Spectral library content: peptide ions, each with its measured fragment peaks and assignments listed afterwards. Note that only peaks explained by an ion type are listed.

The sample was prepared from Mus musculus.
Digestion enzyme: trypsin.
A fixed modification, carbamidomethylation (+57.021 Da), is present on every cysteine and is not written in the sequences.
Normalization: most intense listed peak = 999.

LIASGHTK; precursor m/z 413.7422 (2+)
110.072(138) [imm H] 129.102(111) [y1-H2O] 130.087(41) [y1-NH3] 147.113(53) [y1] 167.093(25) [int. GH-CO] 195.087(17) [int. GH] 199.180(999) [a2] 227.175(206) [b2] 239.114(34) [int. HT] 248.160(50) [y2]
282.118(24) [int. SGH] 296.134(20) [int. GHT] 353.156(156) [int. ASGH] 367.208(40) [y3-H2O] 383.167(19) [int. SGHT] 385.219(61) [y3] 424.230(27) [y4-H2O] 442.240(58) [y4] 511.262(41) [y5-H2O] 529.273(158) [y5]
582.299(265) [y6-H2O] 600.309(967) [y6] 695.381(26) [y7-H2O] 713.393(145) [y7]
Conf.: very strong

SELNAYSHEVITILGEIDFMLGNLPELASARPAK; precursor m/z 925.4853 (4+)
120.081(102) [imm F] 187.144(116) [int. IT-CO] 189.087(105) [a2] 197.128(113) [int. IT-H2O] 215.138(139) [int. IT] 217.082(223) [b2] 300.155(133) [int. LGE] 315.203(100) [y3] 394.142(97) [int. DFM] 520.299(132) [y10++]
565.759(110) [b10++] 629.375(166) [y6] 662.372(142) [y13++] 663.819(398) [b12-H2O++] 672.824(166) [b12++] 700.414(118) [y7] 718.914(158) [y14++] 720.362(86) [b13-H2O++] 784.436(98) [y15++] 857.968(143) [y16++]
915.481(233) [y17++] 972.025(119) [y18++] 1031.437(171) [b9] 1036.549(100) [y19++] 1039.588(999) [y10] 1065.055(503) [y20++] 1121.603(145) [y21++] 1122.102(230) [y21++ 13C] 1130.509(358) [b10] 1152.675(138) [y11]
1243.594(197) [b11] 1266.712(109) [y12] 1323.736(361) [y13] 1326.631(382) [b12-H2O] 1344.639(140) [b12] 1436.818(168) [y14] 1439.710(97) [b13-H2O]
Conf.: very strong

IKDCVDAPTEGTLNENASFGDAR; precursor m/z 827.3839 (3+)
175.119(203) [y1] 199.107(112) [int. PT] 244.093(118) [int. NE] 246.156(999) [y2] 276.064(90) [int. DC] 310.140(110) [int. PTE-H2O] 328.150(94) [int. PTE] 375.132(108) [int. DCV] 385.172(97) [int. DAPT] 418.204(249) [y4]
565.271(350) [y5] 616.314(167) [b5] 635.292(131) [b12-H2O++] 644.294(114) [b12++] 652.304(809) [y6] 723.340(518) [y7] 731.339(180) [b6] 802.376(481) [b7] 820.357(109) [y8-NH3] 837.383(781) [y8]
948.411(100) [y9-H2O] 949.404(111) [y9-NH3] 966.426(446) [y9] 1000.477(105) [b9] 1063.446(234) [y10-NH3] 1080.469(935) [y10] 1129.519(129) [b10] 1193.554(195) [y11] 1269.573(175) [b12-H2O] 1287.587(159) [b12]
1351.626(126) [y13]
Conf.: very strong

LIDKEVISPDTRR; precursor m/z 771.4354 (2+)
175.119(577) [y1] 199.180(139) [a2] 432.268(410) [y3] 470.299(105) [b4] 599.340(209) [b5] 600.837(999) [y10++] 658.352(251) [y11++] 698.408(183) [b6] 714.354(159) [y6-NH3] 762.433(345) [prec-H2O++]
762.925(358) [prec-NH3++] 811.493(114) [b7] 827.438(107) [y7-NH3] 844.462(123) [y7] 1367.759(127) [b12]
Conf.: very strong

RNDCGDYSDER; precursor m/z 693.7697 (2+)
112.087(33) [imm R-NH3] 136.075(35) [imm Y] 157.109(47) [y1-H2O] 158.092(27) [y1-NH3] 175.119(278) [y1] 286.150(32) [y2-H2O] 287.133(48) [y2-NH3] 304.161(999) [y2] 386.178(183) [b3] 669.284(177) [y5]
684.764(42) [prec-H2O++] 685.254(300) [prec-NH3++] 701.231(67) [b6-NH3] 718.256(299) [b6] 881.317(33) [b7] 968.345(37) [b8] 1001.362(123) [y8] 1066.354(136) [b9-NH3] 1083.379(636) [b9] 1116.397(25) [y9]
1212.414(58) [b10] 1230.419(57) [y10]
Conf.: very strong

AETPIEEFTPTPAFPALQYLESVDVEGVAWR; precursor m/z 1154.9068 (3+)
120.081(559) [imm F] 136.076(408) [imm Y] 141.103(221) [int. PA-CO] 169.097(475) [int. PA] 175.119(517) [y1] 183.149(242) [int. PI-CO] 211.144(221) [int. PI] 282.180(188) [int. PAL] 316.164(205) [int. PAF] 340.188(252) [int. PIE]
361.198(336) [y2] 410.240(463) [int. PALQ] 432.236(833) [y3] 469.231(258) [int. PIEE] 588.323(760) [y5] 717.362(603) [y6] 770.351(246) [b7] 816.437(523) [y7] 917.425(305) [b8] 931.464(999) [y8]
1000.466(284) [b9-H2O] 1018.473(432) [b9] 1030.527(406) [y9] 1117.563(848) [y10] 1246.606(664) [y11] 1359.685(437) [y12] 1522.768(312) [y13]
Conf.: very strong